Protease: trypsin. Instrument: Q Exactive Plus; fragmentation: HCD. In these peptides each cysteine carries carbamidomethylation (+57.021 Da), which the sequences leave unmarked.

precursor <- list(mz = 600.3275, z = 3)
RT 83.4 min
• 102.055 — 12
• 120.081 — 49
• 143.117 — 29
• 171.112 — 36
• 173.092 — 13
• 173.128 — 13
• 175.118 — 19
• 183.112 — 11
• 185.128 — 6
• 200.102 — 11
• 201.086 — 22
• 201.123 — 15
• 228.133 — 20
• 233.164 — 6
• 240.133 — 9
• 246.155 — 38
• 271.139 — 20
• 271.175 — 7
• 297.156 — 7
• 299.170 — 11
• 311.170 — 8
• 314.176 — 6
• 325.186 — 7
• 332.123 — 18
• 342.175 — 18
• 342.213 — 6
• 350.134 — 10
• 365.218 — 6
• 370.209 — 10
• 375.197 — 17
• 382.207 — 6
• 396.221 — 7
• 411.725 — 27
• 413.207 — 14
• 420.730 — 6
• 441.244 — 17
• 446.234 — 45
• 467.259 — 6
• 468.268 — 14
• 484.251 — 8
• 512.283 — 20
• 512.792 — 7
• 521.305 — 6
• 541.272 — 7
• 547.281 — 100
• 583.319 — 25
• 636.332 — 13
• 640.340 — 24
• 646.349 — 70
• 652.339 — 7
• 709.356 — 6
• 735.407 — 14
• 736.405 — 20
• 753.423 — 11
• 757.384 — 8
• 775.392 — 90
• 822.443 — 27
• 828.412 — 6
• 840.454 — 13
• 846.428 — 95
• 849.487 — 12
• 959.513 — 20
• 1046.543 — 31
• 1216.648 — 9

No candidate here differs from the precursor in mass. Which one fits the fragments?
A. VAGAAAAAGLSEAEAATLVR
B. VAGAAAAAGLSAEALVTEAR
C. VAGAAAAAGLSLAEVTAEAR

Option C. Series b and y, matched ions: 14 for A, 16 for B and 21 for C.

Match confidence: very strong
Peaks accounted for: y1 175.118 | y2 246.155 | y3 375.197 | y4 446.234 | y5 547.281 | y6 646.349 | y7 775.392 | y8 846.428 | y9 959.513 | y10 1046.543 | y12 1216.648 | b2 171.112 | b3 228.133 | b4 299.170 | b5 370.209 | b6 441.244 | b7 512.283 | b8 583.319 | b9 640.340 | b10 753.423 | b11 840.454 | y7-H2O 757.384 | y8-H2O 828.412 | b10-H2O 735.407 | b11-H2O 822.443 | a2 143.117 | a4 271.175 | a5 342.213 | int. TA 173.092 | int. LS-CO 173.128 | int. LS-H2O 183.112 | int. LA 185.128 | int. AGA 200.102 | int. AE 201.086 | int. LS 201.123 | int. AGAA 271.139 | imm(E) 102.055